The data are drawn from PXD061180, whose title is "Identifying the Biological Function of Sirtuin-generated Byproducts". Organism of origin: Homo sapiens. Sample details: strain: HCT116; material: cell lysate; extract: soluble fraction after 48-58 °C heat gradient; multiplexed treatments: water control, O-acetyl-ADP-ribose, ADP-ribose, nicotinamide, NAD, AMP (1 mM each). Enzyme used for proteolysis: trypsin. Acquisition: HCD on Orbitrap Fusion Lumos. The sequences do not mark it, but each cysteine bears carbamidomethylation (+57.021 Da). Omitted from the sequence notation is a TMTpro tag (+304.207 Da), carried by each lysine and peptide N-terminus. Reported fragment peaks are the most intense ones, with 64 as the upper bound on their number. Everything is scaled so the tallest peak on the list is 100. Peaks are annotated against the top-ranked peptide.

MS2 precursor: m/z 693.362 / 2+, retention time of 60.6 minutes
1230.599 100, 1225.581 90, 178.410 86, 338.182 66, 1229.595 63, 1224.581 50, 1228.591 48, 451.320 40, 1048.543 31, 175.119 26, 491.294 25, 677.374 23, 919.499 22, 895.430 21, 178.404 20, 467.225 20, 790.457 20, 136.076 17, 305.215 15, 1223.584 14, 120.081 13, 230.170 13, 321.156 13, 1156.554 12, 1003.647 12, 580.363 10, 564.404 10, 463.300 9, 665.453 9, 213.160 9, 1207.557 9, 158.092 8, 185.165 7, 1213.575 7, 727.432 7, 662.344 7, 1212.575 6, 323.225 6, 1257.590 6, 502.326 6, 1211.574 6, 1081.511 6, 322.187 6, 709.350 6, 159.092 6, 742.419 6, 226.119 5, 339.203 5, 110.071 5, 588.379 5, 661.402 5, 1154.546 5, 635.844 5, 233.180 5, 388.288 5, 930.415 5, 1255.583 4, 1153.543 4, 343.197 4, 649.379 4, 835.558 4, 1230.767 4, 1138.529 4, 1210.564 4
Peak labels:
* 175.119 = y1
* 338.182 = y2
* 467.225 = y3
* 709.350 = y5
* 895.430 = y6
* 491.294 = b1
* 677.374 = b2
* 790.457 = b3
* 919.499 = b4
* 1048.543 = b5
* 158.092 = y1-17
* 321.156 = y2-17
* 463.300 = a1
* 649.379 = a2
* 136.076 = Imm-Y
* 159.092 = Imm-W
* 305.215 = tag ion
Match: WWLEEYR
Conf.: 99%
Runners-up: none found
Modifications: only the fixed ones | Chemical formula: C61[13C]7H93N13[15N]2O16 | Calculated monoisotopic mass: 1384.7100 Da | Intensity explained: 30% | Backbone bonds with an ion: 6 of 6 | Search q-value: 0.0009 | From protein: 1,4-alpha-glucan-branching enzyme (GBE1, Q04446) | Species: Homo sapiens | Order not shown by the fragments: none